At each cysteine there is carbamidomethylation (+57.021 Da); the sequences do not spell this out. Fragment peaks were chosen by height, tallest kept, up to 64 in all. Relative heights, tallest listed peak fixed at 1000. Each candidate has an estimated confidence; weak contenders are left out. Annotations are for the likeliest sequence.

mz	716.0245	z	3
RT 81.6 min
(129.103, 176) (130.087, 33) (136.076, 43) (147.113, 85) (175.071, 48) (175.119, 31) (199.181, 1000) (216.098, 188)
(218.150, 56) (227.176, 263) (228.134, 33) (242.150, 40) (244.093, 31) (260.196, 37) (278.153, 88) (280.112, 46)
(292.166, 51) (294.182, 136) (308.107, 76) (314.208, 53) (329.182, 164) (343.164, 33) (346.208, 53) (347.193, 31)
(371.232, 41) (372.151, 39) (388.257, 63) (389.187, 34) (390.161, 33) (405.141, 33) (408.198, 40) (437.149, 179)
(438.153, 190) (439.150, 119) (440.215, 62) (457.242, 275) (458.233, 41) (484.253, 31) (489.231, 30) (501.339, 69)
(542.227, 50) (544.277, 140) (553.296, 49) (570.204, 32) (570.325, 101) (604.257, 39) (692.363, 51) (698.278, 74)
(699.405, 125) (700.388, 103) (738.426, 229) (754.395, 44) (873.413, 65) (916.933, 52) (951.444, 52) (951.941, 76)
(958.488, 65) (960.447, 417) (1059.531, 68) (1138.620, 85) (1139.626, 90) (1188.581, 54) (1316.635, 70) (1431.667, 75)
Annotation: y1 +K 147.113 | y2 +A 218.150 | y3 +E 347.193 | y4 +H 484.253 | y6 +NR 754.395 | y9 +TGF 1059.531 | y11 +QE 1316.635 | y12 +D 1431.667 | y15 2+ +SQV 873.413 | y16 2+ +S 916.933 | y17 2+ +S 960.447 | b2 +LI 227.176 | b3 +S 314.208 | b9 958.488 | b11 +ET 1188.581 | y1-H2O 129.103 | y1-NH3 130.087 | y3-H2O 329.182 | y17-H2O 2+ 951.444 | y17-NH3 2+ 951.941 | a2 199.181 | int. SS 175.071 | int. SQ 216.098 | int. QV 228.134 | int. DQ 244.093 | int. QVD 343.164 | int. SSSQ 390.161
Call: LISSSQVDQETGFNRHEAK, 99%
Modifications: none
Precursor error: +3.1 ppm
Source protein: E3 ubiquitin-protein ligase Praja-2 (PJA2, O43164)
Position in protein: 321-339
Order not shown by the fragments: S5-V7, G12-F13, N14-R15

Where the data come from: Material from Homo sapiens was analysed. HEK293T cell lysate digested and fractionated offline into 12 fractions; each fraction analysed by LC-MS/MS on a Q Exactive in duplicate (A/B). Sample details: strain: HEK293T; material: cells; method: Q Exactive, data-dependent MS/MS. Enzyme used for proteolysis: trypsin. Method used for fragmentation: HCD.